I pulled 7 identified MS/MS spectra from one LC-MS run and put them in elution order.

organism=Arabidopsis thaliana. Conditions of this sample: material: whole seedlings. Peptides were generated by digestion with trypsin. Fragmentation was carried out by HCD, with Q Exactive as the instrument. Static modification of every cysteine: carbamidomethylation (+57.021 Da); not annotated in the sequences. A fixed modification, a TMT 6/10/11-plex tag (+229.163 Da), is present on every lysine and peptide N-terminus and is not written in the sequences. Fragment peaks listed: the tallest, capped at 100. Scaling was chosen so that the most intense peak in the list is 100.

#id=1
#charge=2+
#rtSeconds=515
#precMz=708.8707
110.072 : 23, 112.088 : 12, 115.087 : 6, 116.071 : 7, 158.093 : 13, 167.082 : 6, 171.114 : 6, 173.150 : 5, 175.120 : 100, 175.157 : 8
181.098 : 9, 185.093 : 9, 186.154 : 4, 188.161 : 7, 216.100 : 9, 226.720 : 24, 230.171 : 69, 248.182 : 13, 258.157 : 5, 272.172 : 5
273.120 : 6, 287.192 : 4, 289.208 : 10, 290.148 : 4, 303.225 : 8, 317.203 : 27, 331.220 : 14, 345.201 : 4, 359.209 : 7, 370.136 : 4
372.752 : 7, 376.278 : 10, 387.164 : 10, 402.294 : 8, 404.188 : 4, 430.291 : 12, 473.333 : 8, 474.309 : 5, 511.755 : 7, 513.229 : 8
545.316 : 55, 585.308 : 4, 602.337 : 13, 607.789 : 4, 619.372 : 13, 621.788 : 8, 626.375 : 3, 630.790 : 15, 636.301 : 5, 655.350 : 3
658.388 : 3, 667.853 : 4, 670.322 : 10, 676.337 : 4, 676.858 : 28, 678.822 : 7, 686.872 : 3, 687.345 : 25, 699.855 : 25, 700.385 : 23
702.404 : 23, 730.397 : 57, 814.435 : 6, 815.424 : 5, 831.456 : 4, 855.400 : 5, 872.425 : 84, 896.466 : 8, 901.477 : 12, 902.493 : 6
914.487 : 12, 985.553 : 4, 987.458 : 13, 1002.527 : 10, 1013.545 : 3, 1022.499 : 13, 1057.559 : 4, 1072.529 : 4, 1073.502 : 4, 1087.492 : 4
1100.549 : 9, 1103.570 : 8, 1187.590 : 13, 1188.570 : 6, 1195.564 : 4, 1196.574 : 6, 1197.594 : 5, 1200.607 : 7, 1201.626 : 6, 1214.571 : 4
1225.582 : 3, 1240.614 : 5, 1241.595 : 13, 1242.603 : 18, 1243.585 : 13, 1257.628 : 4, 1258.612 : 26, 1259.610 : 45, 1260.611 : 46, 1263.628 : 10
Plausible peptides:
1) SIDGQPSVNDR: high
Fragment assignments: 112.088 = imm(R-NH3), 158.093 = y1-NH3, 167.082 = int PS-H2O, 175.120 = y1, 185.093 = int PS, 230.171 = cleaved tag, 273.120 = y2-NH3, 289.208 = a1, 290.148 = y2, 317.203 = b1, 387.164 = y3-NH3, 402.294 = a2, 404.188 = y3, 430.291 = b2, 513.229 = int PSVND, 545.316 = b3, 602.337 = b4, 670.322 = y6-NH3, 687.345 = y6, 699.855 = prec-H2O^2, 702.404 = a5, 730.397 = b5, 855.400 = y8-NH3, 872.425 = y8, 896.466 = b7-H2O, 914.487 = b7, 985.553 = a8, 987.458 = y9, 1013.545 = b8, 1100.549 = y10, 1225.582 = b10-NH3, 1242.603 = b10, 1243.585 = b10 iso1

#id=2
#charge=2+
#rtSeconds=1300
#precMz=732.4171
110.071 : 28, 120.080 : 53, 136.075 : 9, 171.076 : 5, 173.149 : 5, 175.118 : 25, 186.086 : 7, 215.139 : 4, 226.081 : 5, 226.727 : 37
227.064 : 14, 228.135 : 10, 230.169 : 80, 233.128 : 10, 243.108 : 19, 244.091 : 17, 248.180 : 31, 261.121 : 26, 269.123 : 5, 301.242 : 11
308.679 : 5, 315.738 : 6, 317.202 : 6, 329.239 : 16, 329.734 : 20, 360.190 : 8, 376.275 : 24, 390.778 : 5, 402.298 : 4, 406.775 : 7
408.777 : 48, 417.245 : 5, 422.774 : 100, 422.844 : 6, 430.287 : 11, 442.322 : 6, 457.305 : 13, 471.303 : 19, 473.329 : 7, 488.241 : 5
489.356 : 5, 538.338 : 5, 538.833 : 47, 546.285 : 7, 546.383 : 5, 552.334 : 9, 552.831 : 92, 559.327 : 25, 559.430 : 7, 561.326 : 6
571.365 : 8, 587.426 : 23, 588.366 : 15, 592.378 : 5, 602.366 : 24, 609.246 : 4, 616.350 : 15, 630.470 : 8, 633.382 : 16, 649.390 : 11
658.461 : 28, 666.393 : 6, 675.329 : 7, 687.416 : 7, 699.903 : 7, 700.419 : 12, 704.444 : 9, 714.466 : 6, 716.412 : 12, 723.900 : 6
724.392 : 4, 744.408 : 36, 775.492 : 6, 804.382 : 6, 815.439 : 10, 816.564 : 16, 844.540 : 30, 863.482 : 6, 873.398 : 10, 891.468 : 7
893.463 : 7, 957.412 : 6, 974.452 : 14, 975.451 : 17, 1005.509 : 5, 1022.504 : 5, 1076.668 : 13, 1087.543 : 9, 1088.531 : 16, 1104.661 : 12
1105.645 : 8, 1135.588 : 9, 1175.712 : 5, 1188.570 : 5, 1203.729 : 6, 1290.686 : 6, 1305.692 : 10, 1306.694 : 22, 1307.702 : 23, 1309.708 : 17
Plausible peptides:
1) VLEEDCIK: fairly high
Fragment assignments: 230.169 = cleaved tag, 301.242 = a1, 329.239 = b1, 376.275 = y1, 442.322 = b2, 489.356 = y2, 571.365 = b3, 649.390 = y3, 723.900 = prec-NH3^2, 724.392 = prec-NH3^2 iso1, 815.439 = b5, 893.463 = y5, 1022.504 = y6, 1135.588 = y7

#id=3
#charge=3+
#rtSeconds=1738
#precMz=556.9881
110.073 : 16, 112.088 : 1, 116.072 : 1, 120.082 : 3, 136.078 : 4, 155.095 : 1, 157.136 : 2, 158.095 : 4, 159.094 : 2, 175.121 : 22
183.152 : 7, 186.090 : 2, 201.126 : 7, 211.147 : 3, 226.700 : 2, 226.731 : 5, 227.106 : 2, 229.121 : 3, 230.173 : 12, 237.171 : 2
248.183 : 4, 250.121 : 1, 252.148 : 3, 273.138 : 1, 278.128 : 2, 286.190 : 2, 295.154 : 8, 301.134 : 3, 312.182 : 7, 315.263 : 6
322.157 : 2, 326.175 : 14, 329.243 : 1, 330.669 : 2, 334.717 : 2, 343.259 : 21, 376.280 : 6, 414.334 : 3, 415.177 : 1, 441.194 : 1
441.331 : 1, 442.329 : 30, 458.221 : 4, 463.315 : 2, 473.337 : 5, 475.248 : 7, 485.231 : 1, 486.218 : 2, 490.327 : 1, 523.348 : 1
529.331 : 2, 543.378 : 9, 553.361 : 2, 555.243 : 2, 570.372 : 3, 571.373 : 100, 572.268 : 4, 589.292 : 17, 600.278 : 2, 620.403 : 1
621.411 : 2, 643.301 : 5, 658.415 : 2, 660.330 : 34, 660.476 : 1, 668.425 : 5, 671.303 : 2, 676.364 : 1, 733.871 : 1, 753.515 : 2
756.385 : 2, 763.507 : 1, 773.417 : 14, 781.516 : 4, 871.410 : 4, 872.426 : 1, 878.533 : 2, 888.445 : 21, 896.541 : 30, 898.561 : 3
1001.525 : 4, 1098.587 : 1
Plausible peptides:
1) LVEPLDIANYHR: high
Fragment assignments: 110.073 = imm(H), 112.088 = imm(R-NH3), 136.078 = imm(Y), 158.095 = y1-NH3, 175.121 = y1, 183.152 = int PL-CO, 186.090 = int AN, 201.126 = int VE-CO, 211.147 = int PL, 227.106 = int EP, 229.121 = int VE, 230.173 = cleaved tag, 273.138 = int YH-CO, 301.134 = int YH, 312.182 = y2, 315.263 = a1, 322.157 = y5-NH3^2, 326.175 = int VEP, 330.669 = y5^2, 343.259 = b1, 414.334 = a2, 415.177 = int NYH, 442.329 = b2, 458.221 = y3-NH3, 475.248 = y3, 486.218 = int ANYH, 543.378 = a3, 553.361 = b3-H2O, 571.373 = b3, 572.268 = y4-NH3, 589.292 = y4, 643.301 = y5-NH3, 660.330 = y5, 668.425 = b4, 753.515 = a5, 756.385 = y6-NH3, 763.507 = b5-H2O, 773.417 = y6, 781.516 = b5, 871.410 = y7-NH3, 872.426 = y7-NH3 iso1, 878.533 = b6-H2O, 888.445 = y7, 896.541 = b6, 1001.525 = y8, 1098.587 = y9

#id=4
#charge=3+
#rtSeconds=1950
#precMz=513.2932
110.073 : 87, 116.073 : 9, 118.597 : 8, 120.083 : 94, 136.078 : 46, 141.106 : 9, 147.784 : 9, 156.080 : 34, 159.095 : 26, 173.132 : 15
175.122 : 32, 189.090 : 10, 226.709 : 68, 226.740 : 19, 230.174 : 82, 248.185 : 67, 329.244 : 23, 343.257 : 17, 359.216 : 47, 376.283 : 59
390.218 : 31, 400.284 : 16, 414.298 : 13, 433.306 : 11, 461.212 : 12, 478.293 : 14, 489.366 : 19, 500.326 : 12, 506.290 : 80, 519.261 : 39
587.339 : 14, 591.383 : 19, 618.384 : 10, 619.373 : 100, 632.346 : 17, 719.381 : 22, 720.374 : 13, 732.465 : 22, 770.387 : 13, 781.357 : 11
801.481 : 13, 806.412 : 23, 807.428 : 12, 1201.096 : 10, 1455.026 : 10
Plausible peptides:
1) EFLISSLESQR: high
Fragment assignments: 120.083 = imm(F), 175.122 = y1, 230.174 = cleaved tag, 359.216 = b1, 390.218 = y3, 478.293 = a2, 506.290 = b2, 519.261 = y4, 591.383 = a3, 619.373 = b3, 632.346 = y5, 719.381 = y6, 720.374 = y6 iso1, 732.465 = b4, 801.481 = b5-H2O, 806.412 = y7, 807.428 = y7 iso1

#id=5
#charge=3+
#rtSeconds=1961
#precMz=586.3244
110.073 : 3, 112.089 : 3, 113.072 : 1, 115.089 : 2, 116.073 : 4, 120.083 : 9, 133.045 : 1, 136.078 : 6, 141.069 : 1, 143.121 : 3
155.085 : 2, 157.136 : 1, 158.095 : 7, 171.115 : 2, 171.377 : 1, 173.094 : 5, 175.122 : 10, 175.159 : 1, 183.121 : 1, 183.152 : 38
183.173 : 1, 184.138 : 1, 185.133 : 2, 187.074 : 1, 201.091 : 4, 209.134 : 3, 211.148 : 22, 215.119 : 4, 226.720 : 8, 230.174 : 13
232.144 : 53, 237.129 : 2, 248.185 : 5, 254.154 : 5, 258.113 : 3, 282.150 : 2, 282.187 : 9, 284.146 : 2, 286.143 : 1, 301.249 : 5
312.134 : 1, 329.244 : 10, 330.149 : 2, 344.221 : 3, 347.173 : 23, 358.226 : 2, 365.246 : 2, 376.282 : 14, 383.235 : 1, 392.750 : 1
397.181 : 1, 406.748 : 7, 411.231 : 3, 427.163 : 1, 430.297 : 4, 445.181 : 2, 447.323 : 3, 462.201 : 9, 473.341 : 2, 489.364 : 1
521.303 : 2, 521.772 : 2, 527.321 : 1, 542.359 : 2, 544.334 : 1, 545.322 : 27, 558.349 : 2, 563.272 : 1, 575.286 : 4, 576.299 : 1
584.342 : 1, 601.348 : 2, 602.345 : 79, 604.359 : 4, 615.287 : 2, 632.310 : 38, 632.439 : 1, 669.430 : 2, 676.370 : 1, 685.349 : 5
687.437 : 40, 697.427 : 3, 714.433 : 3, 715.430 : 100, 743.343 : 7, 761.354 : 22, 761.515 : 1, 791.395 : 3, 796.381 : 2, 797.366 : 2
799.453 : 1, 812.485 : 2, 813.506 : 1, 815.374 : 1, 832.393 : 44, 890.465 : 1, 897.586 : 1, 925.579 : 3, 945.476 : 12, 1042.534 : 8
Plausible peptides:
1) VTDGLPLAEGLDDGR: high
Fragment assignments: 112.089 = imm(R-NH3), 143.121 = int GL-CO, 157.136 = int LA-CO, 158.095 = y1-NH3, 171.115 = int GL, 173.094 = int AE-CO, 175.122 = y1, 183.152 = int LP-CO, 185.133 = int LA, 187.074 = int EG, 201.091 = int AE, 211.148 = int LP, 215.119 = y2-NH3, 230.174 = cleaved tag, 232.144 = y2, 258.113 = int AEG, 282.187 = int PLA, 286.143 = int DGL, 301.249 = a1, 329.244 = b1, 330.149 = y3-NH3, 347.173 = y3, 411.231 = int PLAE, 430.297 = b2, 462.201 = y4, 521.772 = y10^2, 545.322 = b3, 575.286 = y5, 576.299 = y5 iso1, 602.345 = b4, 615.287 = y6-NH3, 632.310 = y6, 687.437 = a5, 715.430 = b5, 743.343 = y7-H2O, 761.354 = y7, 812.485 = b6, 815.374 = y8-NH3, 832.393 = y8, 897.586 = a7, 925.579 = b7, 945.476 = y9, 1042.534 = y10

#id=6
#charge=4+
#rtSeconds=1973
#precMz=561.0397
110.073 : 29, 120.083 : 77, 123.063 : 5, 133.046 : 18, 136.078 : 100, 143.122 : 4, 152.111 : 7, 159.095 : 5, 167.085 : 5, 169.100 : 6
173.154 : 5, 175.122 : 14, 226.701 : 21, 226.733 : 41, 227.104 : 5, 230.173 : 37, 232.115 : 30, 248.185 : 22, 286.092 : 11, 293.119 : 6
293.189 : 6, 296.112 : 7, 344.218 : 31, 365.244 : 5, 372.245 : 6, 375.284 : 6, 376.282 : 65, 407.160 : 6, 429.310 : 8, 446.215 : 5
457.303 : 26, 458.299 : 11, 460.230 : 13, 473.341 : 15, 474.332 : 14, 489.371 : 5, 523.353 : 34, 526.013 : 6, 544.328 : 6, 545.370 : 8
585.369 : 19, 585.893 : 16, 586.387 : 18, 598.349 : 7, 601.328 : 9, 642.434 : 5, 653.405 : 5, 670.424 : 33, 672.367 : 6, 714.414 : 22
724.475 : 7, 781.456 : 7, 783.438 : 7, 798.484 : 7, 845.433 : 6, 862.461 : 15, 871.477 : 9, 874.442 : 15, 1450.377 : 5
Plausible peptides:
1) NIQECYENYQFFK: high
Fragment assignments: 120.083 = imm(F), 133.046 = imm(C(cam)), 136.078 = imm(Y), 230.173 = cleaved tag, 293.119 = int YE, 344.218 = b1, 376.282 = y1, 407.160 = int YEN, 429.310 = a2, 457.303 = b2, 458.299 = b2 iso1, 523.353 = y2, 585.369 = b3, 670.424 = y3, 714.414 = b4, 781.456 = y4-NH3, 798.484 = y4, 874.442 = b5

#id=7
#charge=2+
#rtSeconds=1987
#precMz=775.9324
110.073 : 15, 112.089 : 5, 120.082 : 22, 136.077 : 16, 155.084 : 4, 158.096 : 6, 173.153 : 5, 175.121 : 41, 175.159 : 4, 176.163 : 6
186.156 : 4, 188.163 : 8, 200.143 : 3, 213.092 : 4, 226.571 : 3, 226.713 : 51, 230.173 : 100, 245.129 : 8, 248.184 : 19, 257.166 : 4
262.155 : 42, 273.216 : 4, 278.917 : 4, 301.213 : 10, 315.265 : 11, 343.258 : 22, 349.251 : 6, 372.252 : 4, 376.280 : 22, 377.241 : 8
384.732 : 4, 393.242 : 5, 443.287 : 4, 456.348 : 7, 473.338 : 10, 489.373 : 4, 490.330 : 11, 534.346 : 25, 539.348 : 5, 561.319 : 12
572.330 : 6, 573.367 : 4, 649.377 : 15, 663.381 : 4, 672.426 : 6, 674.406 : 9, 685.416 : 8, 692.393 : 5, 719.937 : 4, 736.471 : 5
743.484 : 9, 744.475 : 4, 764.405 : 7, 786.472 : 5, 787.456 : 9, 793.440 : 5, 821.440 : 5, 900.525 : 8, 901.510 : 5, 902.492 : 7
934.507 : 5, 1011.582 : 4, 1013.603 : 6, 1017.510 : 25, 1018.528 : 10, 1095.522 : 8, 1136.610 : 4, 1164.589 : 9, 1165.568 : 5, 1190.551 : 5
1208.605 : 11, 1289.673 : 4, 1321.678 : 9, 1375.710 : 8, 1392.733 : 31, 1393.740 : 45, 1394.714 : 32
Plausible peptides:
1) LISEDDDFIVR: high
Fragment assignments: 112.089 = imm(R-NH3), 120.082 = imm(F), 158.096 = y1-NH3, 175.121 = y1, 230.173 = cleaved tag, 257.166 = y2-NH3, 315.265 = a1, 343.258 = b1, 456.348 = b2, 534.346 = y4, 649.377 = y5, 672.426 = b4, 764.405 = y6, 787.456 = b5, 902.492 = b6, 1017.510 = b7, 1018.528 = b7 iso1, 1095.522 = y9, 1164.589 = b8, 1208.605 = y10